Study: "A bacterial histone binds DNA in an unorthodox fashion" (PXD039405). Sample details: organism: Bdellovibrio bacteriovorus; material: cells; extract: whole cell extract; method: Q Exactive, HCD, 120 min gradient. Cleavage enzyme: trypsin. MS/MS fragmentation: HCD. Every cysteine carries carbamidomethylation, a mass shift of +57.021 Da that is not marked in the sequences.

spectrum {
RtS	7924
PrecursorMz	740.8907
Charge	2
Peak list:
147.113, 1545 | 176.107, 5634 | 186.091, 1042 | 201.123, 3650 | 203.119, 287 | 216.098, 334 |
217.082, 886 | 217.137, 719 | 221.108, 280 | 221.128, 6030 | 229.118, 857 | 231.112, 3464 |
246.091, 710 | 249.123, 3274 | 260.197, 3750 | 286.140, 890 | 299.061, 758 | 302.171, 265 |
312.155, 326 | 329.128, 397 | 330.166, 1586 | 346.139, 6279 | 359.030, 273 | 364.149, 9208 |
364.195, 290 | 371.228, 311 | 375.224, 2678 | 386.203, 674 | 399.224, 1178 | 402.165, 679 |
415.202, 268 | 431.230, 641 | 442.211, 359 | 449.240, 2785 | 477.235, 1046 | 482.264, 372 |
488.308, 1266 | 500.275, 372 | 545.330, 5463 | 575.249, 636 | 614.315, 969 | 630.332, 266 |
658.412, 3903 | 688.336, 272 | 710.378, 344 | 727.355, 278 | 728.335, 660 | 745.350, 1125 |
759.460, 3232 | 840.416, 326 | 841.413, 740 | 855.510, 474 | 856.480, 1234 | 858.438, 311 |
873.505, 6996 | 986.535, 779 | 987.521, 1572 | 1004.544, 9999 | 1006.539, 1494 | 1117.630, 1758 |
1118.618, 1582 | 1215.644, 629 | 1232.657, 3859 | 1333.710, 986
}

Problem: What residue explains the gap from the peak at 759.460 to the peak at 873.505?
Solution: A difference of 114.045 is observed; it matches asparagine (N), residue mass 114.043.

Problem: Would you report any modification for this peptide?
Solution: Negative.

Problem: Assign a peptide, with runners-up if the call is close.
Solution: {"FTDIMNTLGLDLK": "99%"}

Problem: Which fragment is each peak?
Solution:
147.113,y1
201.123,int DI-CO
216.098,int NT
217.082,int TD
221.128,a2
229.118,int DI
231.112,b2-H2O
246.091,int MN
249.123,b2
260.197,y2
286.140,int GLD
312.155,int TDI-H2O
330.166,int TDI
346.139,b3-H2O
364.149,b3
371.228,y7-H2O++
375.224,y3
386.203,int NTLG
399.224,int LGLD
449.240,a4
477.235,b4
488.308,y4
545.330,y5
658.412,y6
759.460,y7
856.480,y8-NH3
873.505,y8
986.535,y9-H2O
987.521,y9-NH3
1004.544,y9
1117.630,y10
1232.657,y11
1333.710,y12

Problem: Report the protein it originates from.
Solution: GTP cyclohydrolase 1 (folE, Q6MK87, Bdellovibrio bacteriovorus), residues 64 to 76.

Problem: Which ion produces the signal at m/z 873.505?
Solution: The signal at m/z 873.505 is annotated y8: the last 8 residues (NTLGLDLK), charge 1+.

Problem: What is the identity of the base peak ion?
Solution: mz=1004.544; ion=y9; description=the last 9 residues (MNTLGLDLK), charge 1+

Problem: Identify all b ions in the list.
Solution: b2, b3 and b4.